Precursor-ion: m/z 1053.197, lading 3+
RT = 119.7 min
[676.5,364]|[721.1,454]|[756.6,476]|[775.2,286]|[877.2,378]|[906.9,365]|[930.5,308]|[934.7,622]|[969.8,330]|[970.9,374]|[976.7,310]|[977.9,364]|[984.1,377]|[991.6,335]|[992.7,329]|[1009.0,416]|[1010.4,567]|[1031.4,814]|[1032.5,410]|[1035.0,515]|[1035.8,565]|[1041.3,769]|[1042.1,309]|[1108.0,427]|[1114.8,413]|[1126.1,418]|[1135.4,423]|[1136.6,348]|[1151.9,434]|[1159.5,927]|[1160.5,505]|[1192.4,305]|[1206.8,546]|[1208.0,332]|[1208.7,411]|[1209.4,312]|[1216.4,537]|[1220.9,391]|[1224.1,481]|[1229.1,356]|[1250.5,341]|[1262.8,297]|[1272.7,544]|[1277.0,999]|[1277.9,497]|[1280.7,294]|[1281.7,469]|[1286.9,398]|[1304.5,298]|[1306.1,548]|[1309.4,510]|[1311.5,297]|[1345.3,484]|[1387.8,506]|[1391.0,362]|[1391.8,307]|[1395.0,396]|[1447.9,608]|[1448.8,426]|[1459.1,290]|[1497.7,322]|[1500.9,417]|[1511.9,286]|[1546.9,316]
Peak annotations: y11 at 1272.7; y21²⁺ at 1216.4; y12 at 1387.8; y23²⁺ at 1345.3; y13 at 1500.9; b19²⁺ at 1114.8; y24²⁺ at 1395.0; y8 at 930.5; y22²⁺ at 1280.7; y25²⁺ at 1459.1; b13-H2O at 1511.9
Assignment: QIKVEEGQEIFVEKLDVNEGDTFTFDK
Confidence: 90%
Mods: none | Molecular formula: C141H217N33O49 | Share of listed intensity explained: 16% | Bond coverage: 9 of 26 | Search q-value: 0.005 | Protein match: Large ribosomal subunit protein bL21 (rplU, A6QHI9) | Protein's organism: Staphylococcus aureus | Order taken from the database: Q1-I2, G7-K14, V17-E19, G20-K27

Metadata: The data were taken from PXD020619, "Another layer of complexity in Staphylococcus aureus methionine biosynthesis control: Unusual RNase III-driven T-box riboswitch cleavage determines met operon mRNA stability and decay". Source species: Staphylococcus aureus subsp. aureus str. Newman. Conditions of this sample: strain: Newman; material: cells; medium: chemically defined medium without methionine; treatment: methionine addition after methionine deprivation; dose: 10 mM methionine; time: 60 min after methionine addition; method: Orbitrap Elite, label-free. The enzyme used for digestion was trypsin. Peptide fragmentation: CID. Expect fragment mass errors of up to 0.5 m/z.